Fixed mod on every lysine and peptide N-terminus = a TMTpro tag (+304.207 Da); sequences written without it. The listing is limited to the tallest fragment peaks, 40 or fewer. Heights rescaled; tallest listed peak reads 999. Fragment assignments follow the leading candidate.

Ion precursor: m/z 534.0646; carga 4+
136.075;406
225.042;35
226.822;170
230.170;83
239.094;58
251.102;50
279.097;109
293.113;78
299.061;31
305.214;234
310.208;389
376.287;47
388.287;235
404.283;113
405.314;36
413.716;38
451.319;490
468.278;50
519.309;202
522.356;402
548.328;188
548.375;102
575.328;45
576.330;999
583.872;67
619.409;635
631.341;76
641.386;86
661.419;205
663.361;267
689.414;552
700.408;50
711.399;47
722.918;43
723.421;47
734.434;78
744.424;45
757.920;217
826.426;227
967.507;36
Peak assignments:
y1 +K: 451.319
y2 +A: 522.356
y3 +P: 619.409
y3++: 310.208
y4 +D: 734.434
y5++ +K: 583.872
y6++ +D: 641.386
y7++ +Y: 722.918
b1 +V: 404.283
b2 +D: 519.309
b3 +G: 576.330
b4 +I: 689.414
b6 +YD: 967.507
b7++ +K: 700.408
b8++ +D: 757.920
a1: 376.287
a4: 661.419
int. YD-CO: 251.102
int. YD: 279.097
int. DKD: 663.361
int. YDK: 711.399
int. YDKD: 826.426
imm(Y): 136.075
whole tag: 305.214
y7++ 13C: 723.421
Best candidate: VDGIYDKDPAK
Assignment confidence: confident, 99%
Next best: -
Mods: only the fixed ones | Error: -0.3 ppm | Cleavages seen: 10 of 10 | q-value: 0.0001 | Source protein: Uridylate kinase (pyrH, Q6MGY5) | Location: 164-174 | Taxon: Bdellovibrio bacteriovorus | Neutral mass: 2132.229 Da

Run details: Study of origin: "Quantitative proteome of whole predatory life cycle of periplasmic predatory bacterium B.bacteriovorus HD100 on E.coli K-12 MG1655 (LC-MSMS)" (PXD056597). In terms of species, the sample is from Bdellovibrio bacteriovorus HD100. Recorded for this sample: strain: HD100 and K-12 MG1655; material: cell pellet; genotype: wild type; medium: Ca/HEPES buffer. The proteins underwent trypsin digestion. MS used: Orbitrap Fusion Lumos.